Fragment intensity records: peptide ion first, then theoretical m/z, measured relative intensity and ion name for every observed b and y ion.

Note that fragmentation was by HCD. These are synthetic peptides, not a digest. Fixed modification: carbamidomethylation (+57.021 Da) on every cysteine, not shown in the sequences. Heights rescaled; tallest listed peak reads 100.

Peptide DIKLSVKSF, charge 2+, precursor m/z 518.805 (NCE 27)
166.086	18	y1
229.118	13	b2
253.118	57	y2
357.213	9	b3
381.213	21	y3
392.750	3	b7²⁺
404.750	100	y7²⁺
436.266	30	b8²⁺
461.292	72	y8²⁺
470.297	26	b4
480.282	9	y4
557.329	8	b5
567.314	41	y5
656.398	21	b6
680.398	70	y6
784.493	27	b7
808.493	46	y7
871.525	4	b8

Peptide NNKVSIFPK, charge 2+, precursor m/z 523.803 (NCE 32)
147.113	18	y1
229.093	14	b2
244.166	100	y2
357.188	6	b3
391.234	23	y3
409.760	8	y7²⁺
456.257	12	b4
466.782	13	y8²⁺
543.289	4	b5
591.350	34	y5
656.373	6	b6
690.419	50	y6
803.441	11	b7
818.513	23	y7
932.556	3	y8

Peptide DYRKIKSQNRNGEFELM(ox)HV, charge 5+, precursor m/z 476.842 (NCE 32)
118.086	14	y1
255.145	36	y2
258.136	5	y4²⁺
279.098	1	b2
282.150	2	b4²⁺
338.692	2	b5²⁺
402.181	20	y3
402.740	8	b6²⁺
430.574	2	b10³⁺
446.256	1	b7²⁺
468.588	4	b11³⁺
487.595	22	b12³⁺
510.285	2	b8²⁺
515.265	23	y4
530.610	100	b13³⁺
563.294	9	b4
567.307	1	b9²⁺
579.632	22	b14³⁺
622.647	8	b15³⁺
644.307	5	y5
676.378	3	b5
730.889	2	b12²⁺
795.411	20	b13²⁺
804.473	1	b6
868.945	1	b14²⁺